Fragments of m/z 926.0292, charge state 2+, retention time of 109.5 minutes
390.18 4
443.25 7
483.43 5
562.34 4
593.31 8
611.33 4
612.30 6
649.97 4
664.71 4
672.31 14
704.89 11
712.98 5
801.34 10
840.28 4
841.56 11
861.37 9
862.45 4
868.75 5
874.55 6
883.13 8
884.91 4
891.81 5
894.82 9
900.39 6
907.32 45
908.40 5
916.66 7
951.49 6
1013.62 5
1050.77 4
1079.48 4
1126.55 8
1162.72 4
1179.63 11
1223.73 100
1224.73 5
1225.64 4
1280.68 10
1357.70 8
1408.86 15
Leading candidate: DTIIK(cam)PLLVEPEGLEK - 90%
Calculated mass: 1850.0401 Da; Mass error: +2.0 ppm; Matched intensity: 55%; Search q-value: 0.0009; Source protein: Alpha-2-macroglobulin (A2M, Q7SIH1); Species: Bos taurus
Peak labels:
- y6, 672.31
- y7, 801.34
- y8, 900.39
- y9, 1013.62
- y10, 1126.55
- y11, 1223.73
- y11++, 612.30
- y12, 1408.86
- y12++, 704.89
- b4, 443.25
- b8, 951.49
- b9, 1050.77
- b10, 1179.63
- b5-NH3, 611.33
- b10-NH3, 1162.72
- y11 13C, 1224.73

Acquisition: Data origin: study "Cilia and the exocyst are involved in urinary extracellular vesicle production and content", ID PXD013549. The sample under study is from Canis lupus familiaris. Conditions of this sample: strain: MDCK; material: extracellular vesicles from conditioned medium; medium: MEM with 5% exosome-depleted FBS; extract: ultracentrifugation pellet, tryptic digest. Protease: trypsin. Recorded on LTQ Orbitrap Elite. Fragments were measured at unit resolution, so match them within 0.5 m/z.